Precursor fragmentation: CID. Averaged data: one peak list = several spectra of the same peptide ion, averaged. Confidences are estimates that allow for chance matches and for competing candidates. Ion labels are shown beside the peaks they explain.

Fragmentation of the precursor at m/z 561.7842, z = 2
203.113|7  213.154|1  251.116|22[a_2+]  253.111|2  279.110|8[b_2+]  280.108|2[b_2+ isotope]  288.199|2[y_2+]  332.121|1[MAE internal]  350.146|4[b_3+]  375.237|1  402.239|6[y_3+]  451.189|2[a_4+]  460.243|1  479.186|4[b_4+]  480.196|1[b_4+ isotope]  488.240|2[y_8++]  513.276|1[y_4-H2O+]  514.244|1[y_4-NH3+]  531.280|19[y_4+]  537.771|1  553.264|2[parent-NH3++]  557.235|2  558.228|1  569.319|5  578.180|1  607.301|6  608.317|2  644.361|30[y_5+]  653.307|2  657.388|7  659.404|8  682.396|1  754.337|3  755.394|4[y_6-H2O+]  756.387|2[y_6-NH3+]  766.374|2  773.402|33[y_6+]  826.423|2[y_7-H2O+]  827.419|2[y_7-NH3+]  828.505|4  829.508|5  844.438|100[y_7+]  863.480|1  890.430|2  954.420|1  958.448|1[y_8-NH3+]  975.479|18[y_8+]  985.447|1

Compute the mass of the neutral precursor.
In daltons, 1121.554, from (m/z − 1.00728) × 2.

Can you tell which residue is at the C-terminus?
Residue: arginine (R).

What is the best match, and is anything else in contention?
FMAEIENLR
Estimated probability: 0.99

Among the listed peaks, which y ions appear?
y2, y3, y4, y5, y6, y7 and y8.

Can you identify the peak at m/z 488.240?
For m/z 488.240, the assignment is y_8++: the last 8 residues (MAEIENLR), charge 2+.

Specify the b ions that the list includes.
b2, b3 and b4.

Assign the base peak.
The ion y_7+ gives the peak at m/z 844.438; it corresponds to the last 7 residues (AEIENLR), charge 1+.